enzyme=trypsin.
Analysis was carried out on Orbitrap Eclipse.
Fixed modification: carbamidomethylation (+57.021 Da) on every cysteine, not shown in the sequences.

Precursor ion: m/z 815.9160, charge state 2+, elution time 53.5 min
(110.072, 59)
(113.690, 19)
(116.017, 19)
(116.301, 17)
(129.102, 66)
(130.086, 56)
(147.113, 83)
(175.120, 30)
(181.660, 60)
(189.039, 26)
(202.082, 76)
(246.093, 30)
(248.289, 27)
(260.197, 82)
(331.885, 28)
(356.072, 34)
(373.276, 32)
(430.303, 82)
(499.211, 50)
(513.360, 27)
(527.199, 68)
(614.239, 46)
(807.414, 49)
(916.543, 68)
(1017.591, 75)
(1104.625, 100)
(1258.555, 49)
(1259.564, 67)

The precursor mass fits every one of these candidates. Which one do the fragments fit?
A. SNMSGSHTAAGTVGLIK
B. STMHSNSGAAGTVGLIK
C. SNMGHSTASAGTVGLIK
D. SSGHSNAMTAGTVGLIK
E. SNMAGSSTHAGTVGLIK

Chosen: C (SNMGHSTASAGTVGLIK).

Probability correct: 0.99
Peak annotations: 110.072 (Imm-H), 129.102 (y1-18), 130.086 (y1-17), 147.113 (y1), 202.082 (b2), 246.093 (internal-NM), 260.197 (y2), 373.276 (y3), 430.303 (y4), 499.211 (a5), 527.199 (b5), 614.239 (b6), 916.543 (y10), 1017.591 (y11), 1104.625 (y12), 1258.555 (b14), 1259.564 (b14 isotope)